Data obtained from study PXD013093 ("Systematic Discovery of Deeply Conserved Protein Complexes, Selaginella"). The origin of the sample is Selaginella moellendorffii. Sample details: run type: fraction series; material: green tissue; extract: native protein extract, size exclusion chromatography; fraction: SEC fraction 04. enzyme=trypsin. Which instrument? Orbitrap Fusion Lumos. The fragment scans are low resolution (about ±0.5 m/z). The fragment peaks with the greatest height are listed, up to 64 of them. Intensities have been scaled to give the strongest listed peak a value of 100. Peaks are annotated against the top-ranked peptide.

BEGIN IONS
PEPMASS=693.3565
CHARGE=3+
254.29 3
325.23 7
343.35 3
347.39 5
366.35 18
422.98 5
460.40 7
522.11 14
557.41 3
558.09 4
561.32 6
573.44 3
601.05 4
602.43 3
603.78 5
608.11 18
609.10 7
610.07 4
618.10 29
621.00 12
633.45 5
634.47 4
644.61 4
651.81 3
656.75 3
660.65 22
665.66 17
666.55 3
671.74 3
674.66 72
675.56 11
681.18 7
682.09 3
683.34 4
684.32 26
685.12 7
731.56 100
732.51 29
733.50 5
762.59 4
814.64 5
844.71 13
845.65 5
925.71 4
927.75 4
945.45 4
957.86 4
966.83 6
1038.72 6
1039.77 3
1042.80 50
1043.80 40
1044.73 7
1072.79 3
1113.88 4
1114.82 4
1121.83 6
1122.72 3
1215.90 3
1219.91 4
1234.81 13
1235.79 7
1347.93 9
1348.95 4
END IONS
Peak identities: 460.40 is y4 | 731.56 is y7 +PSS | 366.35 is y7^2 | 844.71 is y8 +I | 422.98 is y8^2 | 1215.90 is y11 +EEI | 633.45 is b5 | 762.59 is b6 +E | 1121.83 is b9 +TEE | 1234.81 is b10 +I | 618.10 is b10^2 | 1347.93 is b11 +I | 674.66 is b11^2 | 665.66 is b11-H2O^2 | 732.51 is y7 iso1 | 1122.72 is b9 iso1 | 1235.79 is b10 iso1 | 1348.95 is b11 iso1
Best hit: FKEDIETEEIIPSSEAIK (very strong, 99%)
Modifications: none
Chemical formula: C92H148N20O34
Monoisotopic mass: 2077.0467 Da
Error: +0.5 ppm
Explained intensity: 49%
Bond coverage: 7 of 17
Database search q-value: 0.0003
Protein match: ABC transporter domain-containing protein (SELMODRAFT_419486, D8S938)
Location: 141-158
Organism: Selaginella moellendorffii
Observed mass: 2077.048 Da
Residues the ladder does not order: F1-I5, P12-S14, E15-K18